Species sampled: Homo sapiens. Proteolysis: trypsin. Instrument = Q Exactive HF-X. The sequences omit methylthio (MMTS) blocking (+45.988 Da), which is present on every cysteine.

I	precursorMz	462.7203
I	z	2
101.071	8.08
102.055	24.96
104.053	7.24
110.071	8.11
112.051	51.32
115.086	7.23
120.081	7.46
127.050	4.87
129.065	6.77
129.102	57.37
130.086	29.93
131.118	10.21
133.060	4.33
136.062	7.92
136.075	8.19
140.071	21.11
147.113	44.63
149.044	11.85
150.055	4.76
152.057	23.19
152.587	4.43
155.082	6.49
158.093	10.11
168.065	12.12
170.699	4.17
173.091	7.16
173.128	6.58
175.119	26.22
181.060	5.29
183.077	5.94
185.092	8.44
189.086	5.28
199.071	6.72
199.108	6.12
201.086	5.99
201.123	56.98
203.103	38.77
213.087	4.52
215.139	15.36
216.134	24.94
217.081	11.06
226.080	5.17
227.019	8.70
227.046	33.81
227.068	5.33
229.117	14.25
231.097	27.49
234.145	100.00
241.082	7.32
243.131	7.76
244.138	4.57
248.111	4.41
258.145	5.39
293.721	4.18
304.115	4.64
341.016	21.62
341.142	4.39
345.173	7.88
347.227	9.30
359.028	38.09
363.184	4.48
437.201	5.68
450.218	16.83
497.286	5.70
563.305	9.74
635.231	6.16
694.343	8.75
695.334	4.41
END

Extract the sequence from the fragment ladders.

Given a precursor m/z of 462.7203 and a charge of 2+, the neutral mass equals 923.426 Da.

y series from the C-terminal end, starting value H2O + H+ (19.018):
y1 147.113: +128.095 = K
y2 234.145: +87.032 = S
y3 363.184: +129.039 = E
y4 450.218: +87.034 = S
y5 563.305: +113.087 = L/I
y6 694.343: +131.038 = M
Spacing between the final y ion and MH+: 230.09 = a gap that fits E + T, or M + V (order open)

Result: {230.09}MLSESK, incomplete where a mass is shown. Leu and Ile weigh the same, so both are written L.

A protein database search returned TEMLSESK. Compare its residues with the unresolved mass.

The gap of 230.09 is TE, calculated 230.090.
Calculated mass 923.427 Da; observed 923.426 Da.

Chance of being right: 0.99
Fragment annotation: 102.055 imm. E | 104.053 imm. M | 129.102 y1-H2O | 130.086 y1-NH3 | 147.113 y1 | 203.103 a2 | 213.087 b2-H2O | 216.134 y2-H2O | 231.097 b2 | 234.145 y2 | 304.115 internal-SES | 345.173 y3-H2O | 363.184 y3 | 450.218 y4 | 563.305 y5 | 694.343 y6